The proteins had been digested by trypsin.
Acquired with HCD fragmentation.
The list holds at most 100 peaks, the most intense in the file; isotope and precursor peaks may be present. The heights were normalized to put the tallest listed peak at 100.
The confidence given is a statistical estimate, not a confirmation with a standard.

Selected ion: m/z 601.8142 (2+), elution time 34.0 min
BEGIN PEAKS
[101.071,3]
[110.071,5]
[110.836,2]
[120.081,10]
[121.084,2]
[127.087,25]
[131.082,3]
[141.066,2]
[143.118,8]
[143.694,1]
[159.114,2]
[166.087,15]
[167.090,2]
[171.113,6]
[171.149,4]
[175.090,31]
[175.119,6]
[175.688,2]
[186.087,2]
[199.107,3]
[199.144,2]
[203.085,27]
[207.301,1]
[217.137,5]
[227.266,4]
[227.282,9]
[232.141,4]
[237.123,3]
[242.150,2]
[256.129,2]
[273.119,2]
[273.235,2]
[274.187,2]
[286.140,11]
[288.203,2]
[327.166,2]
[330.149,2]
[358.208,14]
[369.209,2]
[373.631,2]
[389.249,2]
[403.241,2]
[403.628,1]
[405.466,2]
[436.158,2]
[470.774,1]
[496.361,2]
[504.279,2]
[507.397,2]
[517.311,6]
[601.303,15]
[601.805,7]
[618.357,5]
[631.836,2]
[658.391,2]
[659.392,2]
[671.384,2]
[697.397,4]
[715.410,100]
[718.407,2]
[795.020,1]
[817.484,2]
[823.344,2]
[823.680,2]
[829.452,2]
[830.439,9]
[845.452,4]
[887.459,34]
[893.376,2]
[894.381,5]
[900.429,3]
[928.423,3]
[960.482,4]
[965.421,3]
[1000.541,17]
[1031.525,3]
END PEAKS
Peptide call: AMIGDPTGALTR
ID confidence: near certain, 99%
Chemical formula: C50H87N15O17S | Error: +1.1 ppm | Bond coverage: 8 of 11 | Observed mass: 1201.614 Da | Cleavage: one end was not made by the enzyme | Stretches of unproven order: A1-M2, G8-A9, L10-T11
Interpreted peaks: 143.12 [int(IG-CO)]; 171.11 [int(IG)]; 175.09 [a2]; 175.12 [y1]; 199.11 [int(PT)]; 203.09 [b2]; 242.15 [int(GAL)]; 256.13 [int(PTG)]; 286.14 [int(IGD)]; 327.17 [int(PTGA)]; 358.21 [y7++]; 389.25 [y3]; 517.31 [y5]; 618.36 [y6]; 697.40 [y7-H2O]; 715.41 [y7]; 830.44 [y8]; 887.46 [y9]; 1000.54 [y10]